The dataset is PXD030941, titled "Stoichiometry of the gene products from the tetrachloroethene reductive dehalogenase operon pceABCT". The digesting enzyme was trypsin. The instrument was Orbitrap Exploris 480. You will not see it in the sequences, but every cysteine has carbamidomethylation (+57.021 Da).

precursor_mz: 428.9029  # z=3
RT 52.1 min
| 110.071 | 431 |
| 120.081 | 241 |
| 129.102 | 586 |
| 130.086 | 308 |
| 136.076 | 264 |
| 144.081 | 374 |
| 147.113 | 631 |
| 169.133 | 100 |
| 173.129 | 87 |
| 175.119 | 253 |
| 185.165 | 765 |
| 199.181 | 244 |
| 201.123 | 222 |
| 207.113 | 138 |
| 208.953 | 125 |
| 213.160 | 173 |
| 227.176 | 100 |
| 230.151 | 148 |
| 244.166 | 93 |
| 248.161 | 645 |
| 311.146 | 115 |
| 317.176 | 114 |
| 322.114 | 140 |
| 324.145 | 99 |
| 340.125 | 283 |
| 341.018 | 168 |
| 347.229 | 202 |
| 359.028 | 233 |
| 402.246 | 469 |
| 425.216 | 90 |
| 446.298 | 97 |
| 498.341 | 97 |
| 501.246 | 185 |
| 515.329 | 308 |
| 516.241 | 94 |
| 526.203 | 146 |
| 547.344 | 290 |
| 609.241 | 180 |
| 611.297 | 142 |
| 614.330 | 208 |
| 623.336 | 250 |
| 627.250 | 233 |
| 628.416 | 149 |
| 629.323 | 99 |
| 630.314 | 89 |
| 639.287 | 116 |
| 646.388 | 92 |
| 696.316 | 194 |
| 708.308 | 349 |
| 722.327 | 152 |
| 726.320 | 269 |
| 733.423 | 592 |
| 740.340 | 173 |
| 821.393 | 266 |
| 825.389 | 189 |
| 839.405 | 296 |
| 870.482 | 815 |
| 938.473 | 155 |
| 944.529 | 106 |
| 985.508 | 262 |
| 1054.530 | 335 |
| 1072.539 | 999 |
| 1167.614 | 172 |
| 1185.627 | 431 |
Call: VLSDHWTVVTK (0.99)
Modifications: none
Elemental formula: C59H93N15O17
Theoretical neutral mass: 1283.6874 Da
Precursor mass error: -0.4 ppm
Share of listed intensity explained: 59%
Backbone bonds with an ion: 10 of 10
Observed mass: 1283.687 Da
Identified fragments: imm(H) = 110.071, y1-H2O = 129.102, y1-NH3 = 130.086, y1 = 147.113, LS-CO internal = 173.129, a2 = 185.165, LS internal = 201.123, b2 = 213.160, y2-H2O = 230.151, y2 = 248.161, SDH-H2O internal = 322.114, HW internal = 324.145, SDH internal = 340.125, y3 = 347.229, y4 = 446.298, SDHW internal = 526.203, y5 = 547.344, y6 = 733.423, b7-H2O = 821.393, b7 = 839.405, y7 = 870.482, b8 = 938.473, y8 = 985.508, y9-H2O = 1054.530, y9 = 1072.539, y10-H2O = 1167.614, y10 = 1185.627